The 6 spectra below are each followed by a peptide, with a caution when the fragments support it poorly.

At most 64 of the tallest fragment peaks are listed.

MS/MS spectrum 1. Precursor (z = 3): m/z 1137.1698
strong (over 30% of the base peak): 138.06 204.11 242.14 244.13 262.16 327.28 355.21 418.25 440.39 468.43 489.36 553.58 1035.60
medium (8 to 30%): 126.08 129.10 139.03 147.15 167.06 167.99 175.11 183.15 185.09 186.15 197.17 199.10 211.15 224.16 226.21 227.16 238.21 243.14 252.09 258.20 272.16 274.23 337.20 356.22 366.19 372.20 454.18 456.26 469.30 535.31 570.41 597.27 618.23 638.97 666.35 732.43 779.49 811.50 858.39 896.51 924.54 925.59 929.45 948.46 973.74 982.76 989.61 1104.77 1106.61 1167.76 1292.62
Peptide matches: unassigned
Neutral mass: 3408.488 Da

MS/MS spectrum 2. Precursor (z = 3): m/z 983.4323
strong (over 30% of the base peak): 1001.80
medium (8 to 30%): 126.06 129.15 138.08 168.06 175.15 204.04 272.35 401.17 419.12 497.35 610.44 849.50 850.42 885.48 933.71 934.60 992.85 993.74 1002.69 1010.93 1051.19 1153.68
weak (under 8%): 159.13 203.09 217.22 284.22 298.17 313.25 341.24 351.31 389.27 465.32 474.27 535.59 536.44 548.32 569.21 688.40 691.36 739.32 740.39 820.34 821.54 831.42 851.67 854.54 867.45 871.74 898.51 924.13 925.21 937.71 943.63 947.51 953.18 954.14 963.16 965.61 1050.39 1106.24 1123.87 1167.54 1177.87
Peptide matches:
  VSDSESEDPPRPQASDSES[Phospho]EELPKPR, probability 70%
  VSDSESEDPPRPQASDS[Phospho]ESEELPKPR, probability 25%
The peaks do not settle the modification site.
Neutral mass: 2947.275 Da
Ions assigned (top candidate): [(175.15, "y1"), (272.35, "y2"), (497.35, "y4"), (610.44, "y5"), (389.27, "b4"), (849.50, "b16++"), (1153.68, "y10-H3PO4"), (953.18, "y17-H3PO4++"), (284.22, "b3-H2O"), (831.42, "b8-H2O"), (159.13, "a2"), (1001.80, "y17++ or y18-H3PO4++")]

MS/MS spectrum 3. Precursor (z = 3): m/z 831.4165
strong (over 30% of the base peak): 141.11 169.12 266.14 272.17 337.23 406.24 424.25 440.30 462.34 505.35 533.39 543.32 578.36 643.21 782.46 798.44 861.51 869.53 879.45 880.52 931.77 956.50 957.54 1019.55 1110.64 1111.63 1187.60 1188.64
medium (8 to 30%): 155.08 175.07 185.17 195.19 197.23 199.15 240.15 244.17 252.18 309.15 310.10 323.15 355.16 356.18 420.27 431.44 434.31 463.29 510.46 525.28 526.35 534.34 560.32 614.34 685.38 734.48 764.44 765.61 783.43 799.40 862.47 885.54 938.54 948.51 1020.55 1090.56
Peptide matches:
  APPGPLPPAASPGPPAAS[Phospho]PPAAPSSPR, probability 99%
Precursor mass error: +0.6 ppm; Matched intensity: 53%; Neutral mass: 2491.228 Da; Order not fixed by the main ion series: A1-P2, P7-A10, P12-G13, P14-S18, P23-S25
Ions assigned: [(175.07, "y1"), (272.17, "y2"), (543.32, "y5"), (614.34, "y6"), (685.38, "y7"), (782.46, "y8"), (879.45, "y9"), (440.30, "y9++"), (169.12, "b2"), (266.14, "b3"), (323.15, "b4"), (420.27, "b5"), (533.39, "b6"), (869.53, "b10"), (956.50, "b11"), (1110.64, "b13"), (525.28, "y5-H2O"), (764.44, "y8-H2O"), (948.51, "y10-H3PO4"), (1019.55, "y11-H3PO4"), (510.46, "y11-H3PO4++"), (1090.56, "y12-H3PO4"), (938.54, "b11-H2O"), (141.11, "a2"), (931.77, "y20++ or y21-H3PO4++"), (534.34, "b6 M+1"), (783.43, "y8 M+1"), (880.52, "y9 M+1"), (957.54, "b11 M+1"), (1020.55, "y11-H3PO4 M+1"), (1111.63, "b13 M+1")]

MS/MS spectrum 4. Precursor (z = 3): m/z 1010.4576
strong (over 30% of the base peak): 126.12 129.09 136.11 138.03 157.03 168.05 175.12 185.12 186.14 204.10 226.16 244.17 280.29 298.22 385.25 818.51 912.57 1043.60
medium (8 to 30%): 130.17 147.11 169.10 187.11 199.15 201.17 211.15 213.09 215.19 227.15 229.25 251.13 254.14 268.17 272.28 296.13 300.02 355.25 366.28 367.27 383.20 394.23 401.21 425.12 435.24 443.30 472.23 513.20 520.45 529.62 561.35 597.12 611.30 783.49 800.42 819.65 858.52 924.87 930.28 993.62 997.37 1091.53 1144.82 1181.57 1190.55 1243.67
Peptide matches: not identified
Neutral mass: 3028.351 Da

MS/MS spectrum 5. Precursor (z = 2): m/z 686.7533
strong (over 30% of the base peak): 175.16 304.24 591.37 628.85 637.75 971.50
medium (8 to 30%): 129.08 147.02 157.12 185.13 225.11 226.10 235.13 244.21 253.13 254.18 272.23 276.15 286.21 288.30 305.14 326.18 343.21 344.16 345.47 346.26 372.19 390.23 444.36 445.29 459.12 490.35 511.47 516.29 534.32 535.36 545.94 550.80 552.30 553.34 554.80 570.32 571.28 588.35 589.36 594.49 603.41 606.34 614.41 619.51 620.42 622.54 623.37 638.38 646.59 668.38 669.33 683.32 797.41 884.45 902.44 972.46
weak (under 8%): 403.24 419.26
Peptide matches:
  S[Phospho]PSSEDDRDER, probability 45%
  SPS[Phospho]SEDDRDER, probability 30%
  SPSS[Phospho]EDDRDER, probability 20%
The peaks do not settle the modification site.
Neutral mass: 1371.492 Da
Ions assigned (top candidate): [(175.16, "y1"), (304.24, "y2"), (419.26, "y3"), (403.24, "y6++"), (511.47, "y8++"), (554.80, "y9++"), (603.41, "y10++"), (683.32, "b6"), (157.12, "y1-H2O"), (254.18, "b3-H3PO4"), (971.50, "b9-H3PO4"), (637.75, "precursor-H3PO4++"), (972.46, "b9-H3PO4 M+1")]

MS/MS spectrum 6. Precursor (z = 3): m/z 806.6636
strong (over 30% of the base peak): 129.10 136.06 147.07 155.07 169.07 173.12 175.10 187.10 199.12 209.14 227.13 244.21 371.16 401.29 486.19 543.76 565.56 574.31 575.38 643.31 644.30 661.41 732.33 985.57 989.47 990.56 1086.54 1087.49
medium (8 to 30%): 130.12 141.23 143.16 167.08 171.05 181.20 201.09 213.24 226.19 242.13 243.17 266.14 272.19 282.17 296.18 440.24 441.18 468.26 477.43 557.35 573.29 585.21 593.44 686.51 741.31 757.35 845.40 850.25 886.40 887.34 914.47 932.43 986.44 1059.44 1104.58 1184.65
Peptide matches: no confident match
Neutral mass: 2416.969 Da

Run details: Sample organism: Mus musculus. The peptides were measured on Orbitrap Fusion Lumos. MS2 resolution: low (0.5 m/z tolerance).